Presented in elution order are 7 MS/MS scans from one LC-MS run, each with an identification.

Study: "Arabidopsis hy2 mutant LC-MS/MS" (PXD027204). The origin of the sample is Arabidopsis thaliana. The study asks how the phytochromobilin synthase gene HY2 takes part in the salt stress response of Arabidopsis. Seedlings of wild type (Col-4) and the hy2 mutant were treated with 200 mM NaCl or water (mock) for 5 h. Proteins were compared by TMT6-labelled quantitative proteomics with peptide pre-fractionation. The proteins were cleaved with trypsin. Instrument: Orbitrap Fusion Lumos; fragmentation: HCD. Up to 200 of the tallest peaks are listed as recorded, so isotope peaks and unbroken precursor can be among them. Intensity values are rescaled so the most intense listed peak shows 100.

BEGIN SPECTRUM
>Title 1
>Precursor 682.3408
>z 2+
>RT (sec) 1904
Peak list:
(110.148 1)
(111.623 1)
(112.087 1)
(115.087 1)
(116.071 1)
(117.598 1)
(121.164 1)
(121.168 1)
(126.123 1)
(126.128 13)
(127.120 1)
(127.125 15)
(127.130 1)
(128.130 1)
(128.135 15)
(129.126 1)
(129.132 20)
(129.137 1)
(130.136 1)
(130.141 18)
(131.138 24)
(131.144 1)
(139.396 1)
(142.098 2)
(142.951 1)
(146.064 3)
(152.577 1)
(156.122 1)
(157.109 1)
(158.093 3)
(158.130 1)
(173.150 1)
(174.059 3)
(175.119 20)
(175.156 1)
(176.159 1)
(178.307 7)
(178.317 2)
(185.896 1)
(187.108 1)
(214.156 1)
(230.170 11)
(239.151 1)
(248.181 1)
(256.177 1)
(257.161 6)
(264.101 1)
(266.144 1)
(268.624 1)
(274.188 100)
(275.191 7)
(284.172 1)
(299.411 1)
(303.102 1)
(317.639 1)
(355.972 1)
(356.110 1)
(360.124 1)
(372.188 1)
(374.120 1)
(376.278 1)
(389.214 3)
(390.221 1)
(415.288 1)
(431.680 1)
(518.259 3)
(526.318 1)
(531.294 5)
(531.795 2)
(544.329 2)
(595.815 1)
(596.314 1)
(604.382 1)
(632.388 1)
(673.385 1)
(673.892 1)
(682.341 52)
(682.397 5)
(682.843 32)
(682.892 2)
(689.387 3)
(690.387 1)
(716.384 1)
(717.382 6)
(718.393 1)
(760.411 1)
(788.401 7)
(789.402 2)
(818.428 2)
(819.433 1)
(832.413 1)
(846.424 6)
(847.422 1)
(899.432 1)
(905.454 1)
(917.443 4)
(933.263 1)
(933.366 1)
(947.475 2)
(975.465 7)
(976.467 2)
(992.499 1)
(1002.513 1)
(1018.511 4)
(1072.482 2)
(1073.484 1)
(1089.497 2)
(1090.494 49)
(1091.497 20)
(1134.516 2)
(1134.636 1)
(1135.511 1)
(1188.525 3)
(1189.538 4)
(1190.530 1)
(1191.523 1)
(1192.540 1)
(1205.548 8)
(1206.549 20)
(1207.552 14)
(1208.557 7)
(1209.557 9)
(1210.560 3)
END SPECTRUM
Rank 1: (ac)-MEGK(tmt)EEDVR [secure, 99%]
Theoretical neutral mass: 1362.6652 Da; Share of listed intensity explained: 76%
Ion assignments: {"112.087": "imm(R-17)", "126.123": "tag reporter", "126.128": "tag reporter", "127.120": "tag reporter", "127.125": "tag reporter", "127.130": "tag reporter", "128.130": "tag reporter", "128.135": "tag reporter", "129.126": "tag reporter", "129.132": "tag reporter", "129.137": "tag reporter", "130.136": "tag reporter", "130.141": "tag reporter", "131.138": "tag reporter", "131.144": "tag reporter", "146.064": "a1", "157.109": "y1-18", "158.093": "y1-17", "174.059": "b1", "175.119": "y1", "230.170": "cleaved tag", "256.177": "y2-18", "257.161": "y2-17", "274.188": "y2", "275.191": "y2+i", "303.102": "b2", "356.110": "EED-18 internal", "360.124": "b3", "372.188": "y3-17", "374.120": "EED internal", "389.214": "y3", "390.221": "y3+i", "415.288": "GK(tmt) internal", "518.259": "y4", "526.318": "EGK(tmt)-18 internal", "531.294": "y7(2+)", "531.795": "y7(2+)+i", "544.329": "EGK(tmt) internal", "595.815": "y8(2+)", "596.314": "y8(2+)+i", "682.341": "prec(2+)", "682.843": "prec(2+)+i", "689.387": "a4", "690.387": "a4+i", "717.382": "b4", "818.428": "a5", "819.433": "a5+i", "846.424": "b5", "847.422": "b5+i", "947.475": "a6", "975.465": "b6", "976.467": "b6+i", "1072.482": "b7-18", "1073.484": "b7-18+i", "1090.494": "b7", "1091.497": "b7+i"}

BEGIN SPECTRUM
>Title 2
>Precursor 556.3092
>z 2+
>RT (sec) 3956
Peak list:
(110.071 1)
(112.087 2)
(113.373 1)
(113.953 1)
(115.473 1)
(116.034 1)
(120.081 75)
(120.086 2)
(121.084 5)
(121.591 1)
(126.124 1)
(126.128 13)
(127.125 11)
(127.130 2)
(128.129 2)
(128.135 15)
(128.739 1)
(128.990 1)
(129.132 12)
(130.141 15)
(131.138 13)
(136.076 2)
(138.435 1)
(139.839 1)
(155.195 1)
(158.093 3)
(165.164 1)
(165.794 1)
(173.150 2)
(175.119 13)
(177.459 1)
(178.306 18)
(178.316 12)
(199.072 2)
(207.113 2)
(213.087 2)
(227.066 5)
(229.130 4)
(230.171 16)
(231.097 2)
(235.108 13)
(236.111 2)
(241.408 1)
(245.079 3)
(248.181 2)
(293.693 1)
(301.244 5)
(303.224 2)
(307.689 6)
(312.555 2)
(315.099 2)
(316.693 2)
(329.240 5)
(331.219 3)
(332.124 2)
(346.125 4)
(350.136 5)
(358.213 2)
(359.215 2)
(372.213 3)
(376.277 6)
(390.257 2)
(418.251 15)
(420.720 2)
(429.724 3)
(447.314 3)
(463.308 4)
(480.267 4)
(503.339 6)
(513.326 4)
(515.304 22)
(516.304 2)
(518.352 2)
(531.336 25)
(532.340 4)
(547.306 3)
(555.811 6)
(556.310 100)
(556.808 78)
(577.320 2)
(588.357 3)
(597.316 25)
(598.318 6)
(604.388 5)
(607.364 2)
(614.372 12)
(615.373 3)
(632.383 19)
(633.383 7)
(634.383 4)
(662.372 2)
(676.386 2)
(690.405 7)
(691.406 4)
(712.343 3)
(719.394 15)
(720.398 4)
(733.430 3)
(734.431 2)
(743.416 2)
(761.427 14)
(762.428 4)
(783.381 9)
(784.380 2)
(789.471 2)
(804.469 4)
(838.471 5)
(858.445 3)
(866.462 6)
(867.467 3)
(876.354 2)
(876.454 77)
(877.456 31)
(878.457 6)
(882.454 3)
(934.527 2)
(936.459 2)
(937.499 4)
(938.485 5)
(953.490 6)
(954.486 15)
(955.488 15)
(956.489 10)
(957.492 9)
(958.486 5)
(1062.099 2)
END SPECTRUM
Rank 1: (tmt)-VADFGFAR [secure, 99%]
Theoretical neutral mass: 1110.6025 Da; Share of listed intensity explained: 50%
Ion assignments: {"112.087": "imm(R-17)", "120.081": "imm(F)", "121.084": "imm(F)+i", "126.124": "tag reporter", "126.128": "tag reporter", "127.125": "tag reporter", "127.130": "tag reporter", "128.129": "tag reporter", "128.135": "tag reporter", "129.132": "tag reporter", "130.141": "tag reporter", "131.138": "tag reporter", "158.093": "y1-17", "175.119": "y1", "229.130": "y2-17", "230.171": "cleaved tag", "301.244": "a1", "329.240": "b1", "515.304": "b3", "516.304": "b3+i", "547.306": "prec-18(2+)", "556.310": "prec(2+)", "556.808": "prec(2+)+i", "597.316": "y5", "598.318": "y5+i", "634.383": "a4", "662.372": "b4", "712.343": "y6", "719.394": "b5", "720.398": "b5+i", "783.381": "y7", "784.380": "y7+i", "838.471": "a6", "866.462": "b6", "867.467": "b6+i", "937.499": "b7"}

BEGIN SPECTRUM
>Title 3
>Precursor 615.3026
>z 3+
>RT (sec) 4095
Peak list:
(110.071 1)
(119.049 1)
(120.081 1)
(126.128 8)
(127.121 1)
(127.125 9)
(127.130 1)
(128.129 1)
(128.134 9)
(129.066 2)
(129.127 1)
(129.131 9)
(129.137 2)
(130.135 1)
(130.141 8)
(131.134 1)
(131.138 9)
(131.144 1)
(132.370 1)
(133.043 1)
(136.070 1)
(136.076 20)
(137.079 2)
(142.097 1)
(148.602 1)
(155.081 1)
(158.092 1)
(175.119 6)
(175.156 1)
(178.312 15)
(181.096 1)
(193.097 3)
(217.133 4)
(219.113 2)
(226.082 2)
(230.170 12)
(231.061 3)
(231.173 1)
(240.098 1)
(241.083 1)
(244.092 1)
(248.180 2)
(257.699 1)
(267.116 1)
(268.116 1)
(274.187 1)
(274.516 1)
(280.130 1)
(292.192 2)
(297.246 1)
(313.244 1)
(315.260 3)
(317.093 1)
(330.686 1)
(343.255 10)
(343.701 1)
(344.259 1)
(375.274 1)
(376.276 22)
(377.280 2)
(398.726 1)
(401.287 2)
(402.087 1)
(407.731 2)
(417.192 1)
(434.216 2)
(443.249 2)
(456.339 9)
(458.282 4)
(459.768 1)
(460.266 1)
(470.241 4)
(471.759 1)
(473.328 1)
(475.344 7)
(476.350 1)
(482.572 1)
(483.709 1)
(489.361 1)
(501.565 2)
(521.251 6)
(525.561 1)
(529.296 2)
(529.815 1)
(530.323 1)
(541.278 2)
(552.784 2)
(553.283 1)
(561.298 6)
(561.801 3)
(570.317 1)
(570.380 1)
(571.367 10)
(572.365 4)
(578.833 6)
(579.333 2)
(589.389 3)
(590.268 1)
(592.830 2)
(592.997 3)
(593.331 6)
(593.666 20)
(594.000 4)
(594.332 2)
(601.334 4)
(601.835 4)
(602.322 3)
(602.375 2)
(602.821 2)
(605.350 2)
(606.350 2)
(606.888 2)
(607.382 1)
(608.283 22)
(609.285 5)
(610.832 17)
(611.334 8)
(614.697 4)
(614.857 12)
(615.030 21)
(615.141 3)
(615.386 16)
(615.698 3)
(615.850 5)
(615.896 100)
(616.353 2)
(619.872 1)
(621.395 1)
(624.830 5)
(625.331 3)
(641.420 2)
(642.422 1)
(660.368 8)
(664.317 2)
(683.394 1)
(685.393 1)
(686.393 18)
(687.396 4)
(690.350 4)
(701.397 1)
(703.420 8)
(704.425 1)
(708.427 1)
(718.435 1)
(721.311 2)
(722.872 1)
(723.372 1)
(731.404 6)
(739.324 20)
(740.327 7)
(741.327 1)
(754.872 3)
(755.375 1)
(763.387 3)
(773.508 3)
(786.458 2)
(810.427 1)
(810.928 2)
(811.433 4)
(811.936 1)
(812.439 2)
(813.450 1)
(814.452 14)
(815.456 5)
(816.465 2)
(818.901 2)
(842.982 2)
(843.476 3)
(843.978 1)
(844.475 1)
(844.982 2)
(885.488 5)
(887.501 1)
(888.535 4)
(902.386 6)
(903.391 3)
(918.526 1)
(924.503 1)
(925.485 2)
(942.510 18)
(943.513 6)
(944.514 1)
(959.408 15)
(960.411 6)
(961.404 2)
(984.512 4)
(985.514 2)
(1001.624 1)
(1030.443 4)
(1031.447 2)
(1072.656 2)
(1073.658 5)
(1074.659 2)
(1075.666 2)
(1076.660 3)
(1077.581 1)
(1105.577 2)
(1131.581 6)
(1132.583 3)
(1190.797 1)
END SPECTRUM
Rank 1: (tmt)-ILDDQAGYMSSC(cam)VR [secure, 99%]
Theoretical neutral mass: 1842.8807 Da; Share of listed intensity explained: 39%
Ion assignments: {"126.128": "tag reporter", "127.121": "tag reporter", "127.125": "tag reporter", "127.130": "tag reporter", "128.129": "tag reporter", "128.134": "tag reporter", "129.066": "AG internal", "129.127": "tag reporter", "129.131": "tag reporter", "129.137": "tag reporter", "130.135": "tag reporter", "130.141": "tag reporter", "131.134": "tag reporter", "131.138": "tag reporter", "131.144": "tag reporter", "133.043": "imm(C(cam))", "136.076": "imm(Y)", "137.079": "imm(Y)+i", "158.092": "y1-17", "175.119": "y1", "230.170": "cleaved tag", "231.061": "DD internal", "231.173": "cleaved tag+i", "244.092": "DQ internal", "274.187": "y2", "315.260": "a1", "343.255": "b1", "344.259": "b1+i", "417.192": "y3-17", "434.216": "y3", "456.339": "b2", "521.251": "y4", "571.367": "b3", "572.365": "b3+i", "590.268": "y5-18", "608.283": "y5", "609.285": "y5+i", "686.393": "b4", "687.396": "b4+i", "721.311": "y6-18", "739.324": "y6", "740.327": "y6+i", "741.327": "y6+2i", "786.458": "a5", "814.452": "b5", "815.456": "b5+i", "816.465": "b5+2i", "885.488": "b6", "902.386": "y7", "903.391": "y7+i", "924.503": "b7-18", "925.485": "b7-17", "942.510": "b7", "943.513": "b7+i", "944.514": "b7+2i", "959.408": "y8", "960.411": "y8+i", "1030.443": "y9", "1031.447": "y9+i", "1077.581": "a8", "1105.577": "b8"}
Further peaks fit a co-eluting peptide: (tmt)-IFDLNRPDAPPK(tmt), 3+, precursor 614.36. Ions: y1 376.276, y2 473.328, y3 570.380, b3 605.350, y4 641.420, b4 718.435

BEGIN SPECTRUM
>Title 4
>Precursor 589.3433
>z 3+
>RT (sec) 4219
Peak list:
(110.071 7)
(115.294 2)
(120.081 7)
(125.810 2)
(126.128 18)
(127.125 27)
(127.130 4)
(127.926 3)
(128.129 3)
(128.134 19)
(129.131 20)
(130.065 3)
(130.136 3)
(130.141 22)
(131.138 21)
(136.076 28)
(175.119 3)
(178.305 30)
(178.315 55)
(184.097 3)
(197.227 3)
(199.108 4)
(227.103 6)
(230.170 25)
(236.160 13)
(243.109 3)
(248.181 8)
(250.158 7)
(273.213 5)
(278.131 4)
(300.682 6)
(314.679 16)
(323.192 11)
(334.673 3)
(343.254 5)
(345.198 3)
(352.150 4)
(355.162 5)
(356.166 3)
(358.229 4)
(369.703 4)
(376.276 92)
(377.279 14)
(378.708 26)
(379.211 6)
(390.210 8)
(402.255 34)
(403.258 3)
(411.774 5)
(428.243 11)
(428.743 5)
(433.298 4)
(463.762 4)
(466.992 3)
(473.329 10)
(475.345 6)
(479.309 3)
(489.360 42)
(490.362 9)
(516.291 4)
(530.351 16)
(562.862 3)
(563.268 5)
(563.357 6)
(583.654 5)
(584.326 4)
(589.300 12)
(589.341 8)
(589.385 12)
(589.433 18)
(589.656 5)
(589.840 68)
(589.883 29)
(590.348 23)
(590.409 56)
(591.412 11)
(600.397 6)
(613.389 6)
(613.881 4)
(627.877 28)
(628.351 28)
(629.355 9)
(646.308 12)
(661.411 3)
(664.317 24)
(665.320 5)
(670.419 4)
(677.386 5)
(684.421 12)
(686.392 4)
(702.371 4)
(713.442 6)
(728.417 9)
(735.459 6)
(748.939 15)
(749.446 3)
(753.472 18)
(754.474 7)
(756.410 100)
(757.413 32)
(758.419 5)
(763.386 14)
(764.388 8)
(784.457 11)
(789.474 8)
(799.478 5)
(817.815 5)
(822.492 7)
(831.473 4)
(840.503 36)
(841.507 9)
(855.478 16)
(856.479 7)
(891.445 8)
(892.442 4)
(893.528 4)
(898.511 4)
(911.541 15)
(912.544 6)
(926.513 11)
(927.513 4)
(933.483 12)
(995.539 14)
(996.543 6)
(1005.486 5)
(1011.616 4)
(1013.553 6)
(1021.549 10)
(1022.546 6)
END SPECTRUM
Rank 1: (tmt)-ATPEQVASYTLK(tmt) [secure, 99%]
Theoretical neutral mass: 1765.0027 Da; Share of listed intensity explained: 48%
Ion assignments: {"126.128": "tag reporter", "127.125": "tag reporter", "127.130": "tag reporter", "128.129": "tag reporter", "128.134": "tag reporter", "129.131": "tag reporter", "130.136": "tag reporter", "130.141": "tag reporter", "131.138": "tag reporter", "136.076": "imm(Y)", "199.108": "TP internal", "227.103": "PE internal", "230.170": "cleaved tag", "273.213": "a1", "352.150": "SYT internal", "355.162": "PEQ internal", "356.166": "PEQ internal+i", "376.276": "y1", "377.279": "y1+i", "402.255": "b2", "403.258": "b2+i", "489.360": "y2", "490.362": "y2+i", "589.341": "prec(3+)", "628.351": "b4", "629.355": "b4+i", "728.417": "a5", "735.459": "y4-18", "753.472": "y4", "754.474": "y4+i", "756.410": "b5", "757.413": "b5+i", "758.419": "b5+2i", "822.492": "y5-18", "840.503": "y5", "841.507": "y5+i", "855.478": "b6", "856.479": "b6+i", "893.528": "y6-18", "911.541": "y6", "912.544": "y6+i", "926.513": "b7", "927.513": "b7+i", "995.539": "b8-18", "996.543": "b8-18+i", "1013.553": "b8"}

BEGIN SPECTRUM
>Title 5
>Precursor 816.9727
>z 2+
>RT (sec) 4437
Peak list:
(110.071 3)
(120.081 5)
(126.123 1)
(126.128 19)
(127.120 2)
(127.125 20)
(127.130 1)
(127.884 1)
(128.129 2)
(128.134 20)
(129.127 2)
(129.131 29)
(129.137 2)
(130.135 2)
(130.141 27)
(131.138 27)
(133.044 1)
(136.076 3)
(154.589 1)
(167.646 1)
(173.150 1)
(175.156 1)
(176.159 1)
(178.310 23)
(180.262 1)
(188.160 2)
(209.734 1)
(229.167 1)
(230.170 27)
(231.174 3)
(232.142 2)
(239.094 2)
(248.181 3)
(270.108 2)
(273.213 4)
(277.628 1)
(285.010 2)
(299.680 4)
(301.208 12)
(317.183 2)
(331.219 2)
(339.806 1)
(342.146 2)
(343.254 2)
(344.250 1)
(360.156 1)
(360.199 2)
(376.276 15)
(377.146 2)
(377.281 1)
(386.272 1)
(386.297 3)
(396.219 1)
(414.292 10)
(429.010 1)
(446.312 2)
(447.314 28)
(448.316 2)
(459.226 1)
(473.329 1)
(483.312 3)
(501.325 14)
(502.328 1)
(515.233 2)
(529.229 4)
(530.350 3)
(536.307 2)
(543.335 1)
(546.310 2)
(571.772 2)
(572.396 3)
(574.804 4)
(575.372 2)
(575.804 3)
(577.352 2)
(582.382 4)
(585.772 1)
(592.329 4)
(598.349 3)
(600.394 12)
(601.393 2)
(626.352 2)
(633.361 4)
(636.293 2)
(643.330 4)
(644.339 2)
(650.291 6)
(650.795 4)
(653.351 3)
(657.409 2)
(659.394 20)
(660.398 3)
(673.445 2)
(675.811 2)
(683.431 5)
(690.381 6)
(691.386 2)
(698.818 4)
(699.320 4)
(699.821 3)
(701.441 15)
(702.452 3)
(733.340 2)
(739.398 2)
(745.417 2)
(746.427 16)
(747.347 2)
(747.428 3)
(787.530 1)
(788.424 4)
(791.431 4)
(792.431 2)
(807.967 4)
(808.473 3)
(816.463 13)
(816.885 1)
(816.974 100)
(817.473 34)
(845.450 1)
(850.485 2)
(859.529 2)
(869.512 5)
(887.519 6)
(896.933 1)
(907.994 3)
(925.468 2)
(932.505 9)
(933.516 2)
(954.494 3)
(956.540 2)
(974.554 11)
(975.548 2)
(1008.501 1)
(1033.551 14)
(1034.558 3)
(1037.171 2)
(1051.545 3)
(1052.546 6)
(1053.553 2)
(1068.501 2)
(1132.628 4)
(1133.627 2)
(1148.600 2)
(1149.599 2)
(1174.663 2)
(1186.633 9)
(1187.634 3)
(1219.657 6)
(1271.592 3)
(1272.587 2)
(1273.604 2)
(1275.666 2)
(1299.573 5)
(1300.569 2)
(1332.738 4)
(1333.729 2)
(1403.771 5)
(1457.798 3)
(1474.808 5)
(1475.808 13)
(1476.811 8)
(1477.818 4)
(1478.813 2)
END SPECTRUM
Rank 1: (tmt)-ALSVTWSPDAK(tmt) [secure, 99%]
Theoretical neutral mass: 1631.9289 Da; Share of listed intensity explained: 66%
Ion assignments: {"126.123": "tag reporter", "126.128": "tag reporter", "127.120": "tag reporter", "127.125": "tag reporter", "127.130": "tag reporter", "128.129": "tag reporter", "128.134": "tag reporter", "129.127": "tag reporter", "129.131": "tag reporter", "129.137": "tag reporter", "130.135": "tag reporter", "130.141": "tag reporter", "131.138": "tag reporter", "230.170": "cleaved tag", "231.174": "cleaved tag+i", "273.213": "a1", "301.208": "b1", "376.276": "y1", "377.281": "y1+i", "386.297": "a2", "414.292": "b2", "447.314": "y2", "448.316": "y2+i", "473.329": "a3", "483.312": "b3-18", "501.325": "b3", "502.328": "b3+i", "572.396": "a4", "582.382": "b4-18", "600.394": "b4", "601.393": "b4+i", "659.394": "y4", "660.398": "y4+i", "673.445": "a5", "683.431": "b5-18", "701.441": "b5", "746.427": "y5", "747.428": "y5+i", "807.967": "prec-18(2+)", "808.473": "prec-18(2+)+i", "816.974": "prec(2+)", "817.473": "prec(2+)+i", "859.529": "a6", "869.512": "b6-18", "887.519": "b6", "932.505": "y6", "933.516": "y6+i", "956.540": "b7-18", "974.554": "b7", "1033.551": "y7", "1034.558": "y7+i", "1132.628": "y8", "1133.627": "y8+i", "1186.633": "b9", "1187.634": "b9+i", "1219.657": "y9", "1332.738": "y10"}

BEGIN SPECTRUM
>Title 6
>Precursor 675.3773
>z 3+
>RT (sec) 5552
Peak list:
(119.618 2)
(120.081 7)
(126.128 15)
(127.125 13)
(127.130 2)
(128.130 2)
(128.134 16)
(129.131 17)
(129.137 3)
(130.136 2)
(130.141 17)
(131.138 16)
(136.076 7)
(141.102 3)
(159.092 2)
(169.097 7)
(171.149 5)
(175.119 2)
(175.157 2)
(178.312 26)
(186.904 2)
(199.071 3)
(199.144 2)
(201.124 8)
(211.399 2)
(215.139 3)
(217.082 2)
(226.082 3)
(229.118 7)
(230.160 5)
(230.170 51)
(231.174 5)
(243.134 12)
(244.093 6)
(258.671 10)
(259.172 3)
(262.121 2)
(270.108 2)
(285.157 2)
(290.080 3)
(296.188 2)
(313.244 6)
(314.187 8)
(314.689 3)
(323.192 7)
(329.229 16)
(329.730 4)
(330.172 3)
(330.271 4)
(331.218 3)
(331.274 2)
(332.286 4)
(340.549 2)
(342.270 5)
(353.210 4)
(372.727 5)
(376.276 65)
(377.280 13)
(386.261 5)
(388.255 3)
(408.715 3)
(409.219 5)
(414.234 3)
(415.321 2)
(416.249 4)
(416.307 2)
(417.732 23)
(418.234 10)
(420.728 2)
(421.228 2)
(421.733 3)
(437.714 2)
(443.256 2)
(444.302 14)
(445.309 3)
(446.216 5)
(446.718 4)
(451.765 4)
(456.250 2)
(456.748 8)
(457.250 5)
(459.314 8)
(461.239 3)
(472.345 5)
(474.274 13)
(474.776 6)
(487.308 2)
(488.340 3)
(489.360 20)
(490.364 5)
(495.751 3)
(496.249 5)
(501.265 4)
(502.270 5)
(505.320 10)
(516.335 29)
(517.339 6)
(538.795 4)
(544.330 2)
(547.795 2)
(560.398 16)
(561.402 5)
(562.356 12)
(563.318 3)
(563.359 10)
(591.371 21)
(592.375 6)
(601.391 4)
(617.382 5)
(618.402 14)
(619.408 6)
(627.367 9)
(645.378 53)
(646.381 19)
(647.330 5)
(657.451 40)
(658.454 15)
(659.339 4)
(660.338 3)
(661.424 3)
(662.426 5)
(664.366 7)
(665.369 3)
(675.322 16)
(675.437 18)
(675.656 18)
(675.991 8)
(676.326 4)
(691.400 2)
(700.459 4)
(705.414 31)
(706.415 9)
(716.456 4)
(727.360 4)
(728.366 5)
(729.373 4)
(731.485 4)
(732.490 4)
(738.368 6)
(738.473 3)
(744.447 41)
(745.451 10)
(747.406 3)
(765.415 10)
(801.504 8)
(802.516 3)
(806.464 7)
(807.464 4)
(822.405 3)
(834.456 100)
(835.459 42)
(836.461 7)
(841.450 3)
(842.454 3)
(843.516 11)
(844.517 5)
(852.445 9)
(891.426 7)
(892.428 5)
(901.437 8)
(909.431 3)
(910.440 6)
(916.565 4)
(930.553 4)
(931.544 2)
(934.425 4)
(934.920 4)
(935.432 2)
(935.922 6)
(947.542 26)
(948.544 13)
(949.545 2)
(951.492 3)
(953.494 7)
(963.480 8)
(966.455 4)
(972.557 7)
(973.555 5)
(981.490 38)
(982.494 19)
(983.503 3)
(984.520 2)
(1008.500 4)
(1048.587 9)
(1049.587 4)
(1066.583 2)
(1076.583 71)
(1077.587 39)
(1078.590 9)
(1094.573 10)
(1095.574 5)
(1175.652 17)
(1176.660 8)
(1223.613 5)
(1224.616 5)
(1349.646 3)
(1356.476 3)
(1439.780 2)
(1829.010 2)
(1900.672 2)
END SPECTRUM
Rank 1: (tmt)-WFTTSEIEGSPALK(tmt) [secure, 99%]
Theoretical neutral mass: 2023.1032 Da; Share of listed intensity explained: 29%
Ion assignments: {"120.081": "imm(F)", "126.128": "tag reporter", "127.125": "tag reporter", "127.130": "tag reporter", "128.130": "tag reporter", "128.134": "tag reporter", "129.131": "tag reporter", "129.137": "tag reporter", "130.136": "tag reporter", "130.141": "tag reporter", "131.138": "tag reporter", "159.092": "imm(W)", "230.170": "cleaved tag", "231.174": "cleaved tag+i", "329.229": "y4(2+)", "329.730": "y4(2+)+i", "376.276": "y1", "377.280": "y1+i", "388.255": "a1", "416.249": "b1", "489.360": "y2", "490.364": "y2+i", "560.398": "y3", "561.402": "y3+i", "563.318": "b2", "657.451": "y4", "658.454": "y4+i", "664.366": "b3", "665.369": "b3+i", "747.406": "b4-18", "765.415": "b4", "801.504": "y6", "852.445": "b5", "930.553": "y7", "953.494": "a6", "963.480": "b6-18", "981.490": "b6", "982.494": "b6+i", "983.503": "b6+2i", "1066.583": "a7", "1094.573": "b7", "1095.574": "b7+i", "1223.613": "b8", "1224.616": "b8+i"}

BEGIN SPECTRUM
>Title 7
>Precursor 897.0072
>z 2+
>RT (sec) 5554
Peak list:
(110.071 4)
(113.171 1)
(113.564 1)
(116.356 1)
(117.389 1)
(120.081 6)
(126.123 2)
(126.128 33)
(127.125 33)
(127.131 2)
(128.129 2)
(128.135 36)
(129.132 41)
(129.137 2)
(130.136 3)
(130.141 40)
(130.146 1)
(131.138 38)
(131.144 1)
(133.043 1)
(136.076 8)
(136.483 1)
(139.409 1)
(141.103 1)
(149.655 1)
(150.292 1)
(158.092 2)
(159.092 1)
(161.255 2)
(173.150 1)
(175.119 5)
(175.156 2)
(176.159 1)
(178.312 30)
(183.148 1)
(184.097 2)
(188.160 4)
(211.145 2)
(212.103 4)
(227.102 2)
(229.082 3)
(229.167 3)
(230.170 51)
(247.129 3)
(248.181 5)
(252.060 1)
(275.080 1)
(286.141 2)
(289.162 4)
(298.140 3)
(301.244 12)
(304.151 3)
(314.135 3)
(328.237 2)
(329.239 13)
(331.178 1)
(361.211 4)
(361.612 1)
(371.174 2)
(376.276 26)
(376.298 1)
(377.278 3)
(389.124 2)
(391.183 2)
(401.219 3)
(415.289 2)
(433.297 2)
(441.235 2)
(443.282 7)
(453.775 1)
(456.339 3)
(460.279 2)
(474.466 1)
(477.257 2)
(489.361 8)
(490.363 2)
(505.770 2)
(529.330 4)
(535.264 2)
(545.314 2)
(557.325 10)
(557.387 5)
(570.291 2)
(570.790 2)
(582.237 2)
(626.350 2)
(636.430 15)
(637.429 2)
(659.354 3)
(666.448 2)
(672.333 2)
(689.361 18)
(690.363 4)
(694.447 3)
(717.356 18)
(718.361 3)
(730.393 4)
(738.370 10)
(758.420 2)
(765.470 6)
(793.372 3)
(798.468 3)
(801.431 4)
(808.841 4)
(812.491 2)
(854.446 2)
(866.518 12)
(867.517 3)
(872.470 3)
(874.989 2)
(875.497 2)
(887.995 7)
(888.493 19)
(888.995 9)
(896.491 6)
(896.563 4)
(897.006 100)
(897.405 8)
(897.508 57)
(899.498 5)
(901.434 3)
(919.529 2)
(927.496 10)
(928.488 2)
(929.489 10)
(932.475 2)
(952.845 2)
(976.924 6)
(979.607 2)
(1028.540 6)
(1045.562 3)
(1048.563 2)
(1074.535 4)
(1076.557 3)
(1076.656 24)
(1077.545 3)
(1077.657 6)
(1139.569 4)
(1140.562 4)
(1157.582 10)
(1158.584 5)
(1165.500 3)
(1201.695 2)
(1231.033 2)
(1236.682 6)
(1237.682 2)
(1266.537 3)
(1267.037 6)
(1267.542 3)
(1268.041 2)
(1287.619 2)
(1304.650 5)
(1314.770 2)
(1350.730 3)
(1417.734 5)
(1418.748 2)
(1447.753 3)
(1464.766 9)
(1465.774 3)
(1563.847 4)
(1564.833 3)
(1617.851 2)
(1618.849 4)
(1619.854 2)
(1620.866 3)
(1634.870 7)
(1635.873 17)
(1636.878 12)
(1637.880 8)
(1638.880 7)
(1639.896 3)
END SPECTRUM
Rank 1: (tmt)-VNNC(cam)PLTEFLK(tmt) [secure, 99%]
Theoretical neutral mass: 1791.9959 Da; Share of listed intensity explained: 68%
Ion assignments: {"120.081": "imm(F)", "126.123": "tag reporter", "126.128": "tag reporter", "127.125": "tag reporter", "127.131": "tag reporter", "128.129": "tag reporter", "128.135": "tag reporter", "129.132": "tag reporter", "129.137": "tag reporter", "130.136": "tag reporter", "130.141": "tag reporter", "130.146": "tag reporter", "131.138": "tag reporter", "131.144": "tag reporter", "133.043": "imm(C(cam))", "183.148": "PL-28 internal", "211.145": "PL internal", "230.170": "cleaved tag", "275.080": "NC(cam) internal", "301.244": "a1", "329.239": "b1", "371.174": "C(cam)PL internal", "376.276": "y1", "377.278": "y1+i", "389.124": "NNC(cam) internal", "415.289": "a2", "441.235": "PLTE internal", "443.282": "b2", "489.361": "y2", "490.363": "y2+i", "529.330": "a3", "557.325": "b3", "636.430": "y3", "637.429": "y3+i", "689.361": "a4", "690.363": "a4+i", "717.356": "b4", "718.361": "b4+i", "765.470": "y4", "866.518": "y5", "867.517": "y5+i", "887.995": "prec-18(2+)", "888.493": "prec-17(2+)", "888.995": "prec-17(2+)+i", "897.006": "prec(2+)", "897.508": "prec(2+)+i", "899.498": "a6", "927.496": "b6", "979.607": "y6", "1028.540": "b7", "1076.656": "y7", "1077.657": "y7+i", "1139.569": "b8-18", "1157.582": "b8", "1158.584": "b8+i", "1236.682": "y8", "1237.682": "y8+i", "1287.619": "b9-17", "1304.650": "b9", "1350.730": "y9", "1417.734": "b10", "1418.748": "b10+i", "1447.753": "y10-17", "1464.766": "y10", "1465.774": "y10+i"}